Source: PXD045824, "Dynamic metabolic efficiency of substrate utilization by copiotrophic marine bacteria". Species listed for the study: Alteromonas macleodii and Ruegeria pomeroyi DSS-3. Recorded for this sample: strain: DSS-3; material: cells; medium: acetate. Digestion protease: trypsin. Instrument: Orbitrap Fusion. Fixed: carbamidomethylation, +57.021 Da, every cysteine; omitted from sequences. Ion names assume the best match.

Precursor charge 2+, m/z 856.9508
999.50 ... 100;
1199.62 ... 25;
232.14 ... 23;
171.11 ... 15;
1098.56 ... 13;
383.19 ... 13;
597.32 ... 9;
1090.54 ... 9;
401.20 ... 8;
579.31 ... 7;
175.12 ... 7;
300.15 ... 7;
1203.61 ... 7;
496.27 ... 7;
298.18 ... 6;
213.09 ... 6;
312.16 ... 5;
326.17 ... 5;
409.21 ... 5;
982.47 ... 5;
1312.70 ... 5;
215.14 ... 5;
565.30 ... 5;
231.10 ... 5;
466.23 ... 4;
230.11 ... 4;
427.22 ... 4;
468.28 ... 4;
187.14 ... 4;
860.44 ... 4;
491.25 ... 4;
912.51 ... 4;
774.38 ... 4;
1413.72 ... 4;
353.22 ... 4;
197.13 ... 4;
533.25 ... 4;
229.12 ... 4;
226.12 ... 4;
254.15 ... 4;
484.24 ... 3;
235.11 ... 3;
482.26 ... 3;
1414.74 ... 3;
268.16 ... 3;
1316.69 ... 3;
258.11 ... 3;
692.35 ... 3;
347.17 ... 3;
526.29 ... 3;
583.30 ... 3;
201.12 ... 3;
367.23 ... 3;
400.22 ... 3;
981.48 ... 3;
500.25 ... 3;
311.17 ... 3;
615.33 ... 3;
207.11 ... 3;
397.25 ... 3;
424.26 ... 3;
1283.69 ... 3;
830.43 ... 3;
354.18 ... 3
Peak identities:
y1: 175.12
y2: 232.14
y3: 347.17
y4: 533.25
y7: 774.38
y9: 999.50
y9++: 500.25
y10: 1098.56
y11: 1199.62
y12: 1312.70
b2: 171.11
b3: 300.15
b4: 401.20
b6: 615.33
y9-H2O: 981.48
y9-NH3: 982.47
y9-H2O++: 491.25
b4-H2O: 383.19
b5-H2O: 496.27
b6-H2O: 597.32
internal-TL-CO: 187.14
internal-VP: 197.13
internal-TV: 201.12
internal-ET-H2O: 213.09
internal-TL: 215.14
internal-PQ: 226.12
internal-VE: 229.12
internal-ET: 231.10
internal-TVP: 298.18
internal-PQGA: 354.18
Likeliest peptide: AVETLTVPQGALWDGR (99%)
Modified residues: none
Formula: C76H121N21O24
Precursor error: -1.3 ppm
Share of listed intensity explained: 69%
Bonds covered: 11 of 15
Protein: tRNA(Ile)-lysidine synthase (tilS, Q5LNU7)
Precursor neutral mass: 1711.887 Da